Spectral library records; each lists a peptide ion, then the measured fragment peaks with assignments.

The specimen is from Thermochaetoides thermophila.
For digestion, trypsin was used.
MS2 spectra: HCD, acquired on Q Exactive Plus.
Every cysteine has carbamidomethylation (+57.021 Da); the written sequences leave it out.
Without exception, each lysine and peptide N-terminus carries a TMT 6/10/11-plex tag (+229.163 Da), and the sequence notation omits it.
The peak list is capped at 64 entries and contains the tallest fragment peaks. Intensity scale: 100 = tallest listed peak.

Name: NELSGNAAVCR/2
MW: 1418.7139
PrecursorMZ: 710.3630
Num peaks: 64
133.0422 4 immonium C(cam)
140.6213 3
158.0915 4 y1-NH3+
173.1485 4
173.4692 8
175.1184 25 y1+
230.1694 24 intact tag
247.1953 3
248.1793 3
260.1051 4 internal VC
300.1111 3
316.2173 6 a1+
318.1218 24 y2-NH3+
335.1486 5 y2+
340.7045 3
344.2115 17 b1+
417.1905 6 y3-NH3+
422.7194 5
434.2169 4 y3+
445.2592 13 a2+
458.2390 13
473.2542 35 b2+
505.2529 5 y4+
528.2870 3
558.3438 3 a3+
576.2926 4 y5+
586.3383 18 b3+
664.8576 15
673.3066 3 y6-NH3+
673.3694 12 b4+
678.3571 8
684.3619 9
684.6964 3
689.3474 4
690.3379 4 y6+
695.3574 2
701.3569 17 precursor-H2O++
701.8505 51 precursor-NH3++
730.3912 8 b5+
747.3552 13 y7+
834.3865 28 y8+
844.4346 18 b6+
887.4748 3 a7+
915.4705 29 b7+
947.4708 33 y9+
958.5124 4 a8+
969.4852 4 b8-NH3+
985.5041 3
986.5079 45 b8+
1057.5785 3 a9+
1058.4983 3 y10-H2O+
1068.5508 2 b9-NH3+
1076.5127 17 y10+
1085.5771 21 b9+
1173.5386 4
1190.5543 22
1244.5717 3
1245.5894 9
1247.5770 13
1261.5930 12
1262.5916 43
1264.6007 60
1265.6007 100
1353.6633 3
Assignment confidence: very high, 99%

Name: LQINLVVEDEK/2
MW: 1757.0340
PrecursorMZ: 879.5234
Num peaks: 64
110.0710 7
120.0804 7
136.0754 7
159.0913 36
173.1492 7
173.4698 22
175.1185 7
207.1238 8
230.1696 100 intact tag
235.1186 10
248.1801 46
315.2584 24 a1+
316.1284 5
343.2531 42 b1+
376.2747 39 y1+
443.3173 9 a2+
471.3116 59 b2+
487.3057 6 y2-H2O+
505.3173 63 y2+
556.4006 12 a3+
560.3138 5
584.3959 30 b3+
593.2755 21
593.6092 13
593.9446 10
620.3445 24 y3+
651.7909 6
698.4386 39 b4+
740.4167 4
749.3864 21 y4+
774.3279 5
774.4457 5
774.8295 51
783.5313 11 a5+
792.4641 5
811.5231 48 b5+
831.3669 12
842.4713 5
848.4548 44 y5+
870.5182 10 precursor-H2O++
871.0127 35 precursor-NH3++
888.9030 6
889.4099 54
910.5902 43 b6+
924.4052 4
934.4799 6
945.9556 10
947.5262 27 y6+
1009.6591 18 b7+
1031.5288 34
1060.6079 15 y7+
1138.7036 10 b8+
1157.6248 5 y8-NH3+
1174.6495 30 y8+
1253.7291 24 b9+
1261.6777 5
1265.6399 15
1287.7363 15 y9+
1382.7650 7 b10+
1398.7689 7 y10-NH3+
1415.7897 14 y10+
1528.8840 7
1600.9076 14
1602.9194 19
Assignment confidence: very high, 99%

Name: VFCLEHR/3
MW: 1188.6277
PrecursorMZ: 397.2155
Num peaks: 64
102.0548 3 immonium E
110.0710 27 immonium H
112.0867 4 immonium R-NH3
116.0162 22
116.0703 3
120.0805 51 immonium F
133.0427 39 immonium C(cam)
155.0923 3
156.0764 4
156.5922 9 y2++
157.1080 3 y1-H2O+
158.0920 8 y1-NH3+
173.1493 3
175.1185 51 y1+
212.1080 5 y3-H2O++
213.6364 3
221.1029 7
230.1696 35 intact tag
246.1264 3
249.0975 13 internal EH-H2O
252.1449 5
257.1702 4
267.1080 7 internal EH
277.1397 4
278.1239 3
294.1668 5 y2-H2O+
295.1504 9 y2-NH3+
301.2427 34 a1+
312.1769 65 y2+
328.2346 4
328.2539 3
329.1925 5
329.2375 100 b1+
345.1958 2
363.1768 3
376.2745 10
406.1822 7
423.2087 19 y3-H2O+
424.1908 3 y3-NH3+
441.2193 46 y3+
442.3212 8
448.2745 4
448.3110 14 a2+
456.3369 3
475.2989 3
476.3057 89 b2+
493.3323 37
513.3333 3
536.2925 4 y4-H2O+
545.3275 23
554.3032 30 y4+
583.3632 3
589.3909 4
608.3418 24 a3+
611.3599 2
636.3354 37 b3+
638.3810 5
658.4119 3
676.4229 3
697.3087 4 y5-NH3+
714.3340 10 y5+
721.4260 3 a4+
749.4207 4 b4+
861.4012 2 y6+
Assignment confidence: high, 85%
Not ruled out: VFCIEHR [very low, 10%]

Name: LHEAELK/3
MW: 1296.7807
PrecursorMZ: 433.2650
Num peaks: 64
102.0548 15 immonium E
110.0711 27 immonium H
155.0813 4
173.0919 8 internal EA-CO
173.4693 7
175.1186 3
183.0761 4 internal EA-H2O
197.1284 5
201.0866 9 internal EA
226.6624 52
230.1697 46 intact tag
240.6597 48 b2++
248.1802 5
291.1833 25
304.6786 3
305.1807 73 b3++
315.2585 16 a1+
317.6966 8
326.7010 5
331.6936 3 b4-H2O++
335.7438 4
340.6991 37 b4++
343.2533 58 b1+
355.1931 2
373.2187 5
375.2717 4
376.2747 100 y1+
391.2229 6
396.2162 4 b5-H2O++
401.7696 7
405.2206 12 b5++
411.2749 22
427.2623 5 precursor-H2O+++
452.3174 18 a2+
469.8069 3
473.3271 7
479.3074 4
480.3122 100 b2+
488.3554 4
489.3588 74 y2+
501.2772 4
525.2909 7
533.8536 3
537.8463 7
538.8486 8
539.3497 10
569.3735 7
569.8732 18
581.3610 5 a3+
585.3942 3
600.3911 18 y3-H2O+
609.3549 22 b3+
618.4016 47 y3+
652.3943 2 a4+
671.4255 3 y4-H2O+
680.3912 13 b4+
689.4388 36 y4+
708.8672 3
781.4368 4 a5+
800.4712 4 y5-H2O+
809.4339 10 b5+
818.4805 6 y5+
981.6112 5
987.6295 3
Assignment confidence: very high, 99%

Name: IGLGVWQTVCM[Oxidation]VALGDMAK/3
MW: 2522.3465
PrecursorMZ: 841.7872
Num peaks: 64
110.0706 6
120.0801 6
133.0423 8 immonium C(cam)
136.0749 6
159.0911 16 immonium W
173.4662 42
175.1179 4
212.1020 6
230.1695 19 intact tag
248.1796 8
270.1435 6
288.2020 6
298.1182 4
308.0728 15 internal CM[Oxidation]
315.1440 9 internal WQ
343.2517 6 b1+
376.2741 30 y1+
398.1805 4
407.1406 14 internal VCM[Oxidation]
428.2670 8
447.3114 26 y2+
458.2794 4
478.1781 5 internal CM[Oxidation]VA
492.2956 6
513.3584 8 b3+
533.8151 21
542.8194 21
570.3818 15 b4+
578.3523 32 y3+
583.3488 29
595.3398 11
626.8613 4
641.4519 7 a5+
645.3618 4
669.4481 63 b5+
672.8710 4
693.3809 19 y4+
749.9269 5
750.4003 100 y5+
754.9273 6
758.3992 4
762.3990 7
785.4442 5
798.9420 4
820.7861 4
824.4028 8
827.5322 5 a6+
833.0192 10
855.5275 34 b6+
863.4834 41 y6+
879.5075 4
934.5211 42 y7+
983.5834 33 b7+
1033.5865 9 y8+
1040.6139 5
1066.6252 17 b8-H2O+
1084.6322 26 b8+
1116.6282 4 y9-CH4SO+
1165.6914 8 b9-H2O+
1183.7009 33 b9+
1253.7245 4
1276.6514 10 y10-CH4SO+
1343.7267 11 b10+
1931.9324 8
Assignment confidence: very high, 99%

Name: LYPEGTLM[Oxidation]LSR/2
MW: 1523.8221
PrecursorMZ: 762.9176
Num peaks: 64
110.0710 5
120.0804 3
136.0753 4 immonium Y
159.0911 2
169.0965 2
173.4706 4
175.1185 5 y1+
230.1696 21 intact tag
232.1398 2
245.1236 2 y2-NH3+
248.1800 8
283.1392 2
301.2424 2
315.2583 6 a1+
329.2375 2
343.2529 15 b1+
351.7302 5
376.2745 8
447.7757 2
473.3269 6
478.3220 4 a2+
489.3578 2
504.3167 3
506.3164 13 b2+
518.3145 2
607.3420 3
626.3201 3
628.3384 2
675.8523 2
695.8781 8
709.8943 2
720.4265 2
721.9128 3
729.4254 4 y7-CH4SO+
729.9305 6
730.4215 6
730.9177 100 precursor-CH4SO++
732.4057 4 b4+
749.4733 2
753.9083 2 precursor-H2O++
754.4056 2 precursor-NH3++
773.9169 3
782.9197 2
871.4374 2
890.4792 4 b6+
896.4809 2
942.4911 3
955.5183 17 y9-CH4SO+
975.5773 2
1003.5612 3 b7+
1019.5148 6 y9+
1086.6027 2 b8-CH4SO+
1118.5812 11 y10-CH4SO+
1182.5846 3 y10+
1195.6055 2
1231.6633 4
1252.6630 3
1302.7031 2
1303.7014 7
1306.7103 8
1366.7043 2
1367.7094 2
1368.7181 3
1369.7200 4
Assignment confidence: very high, 99%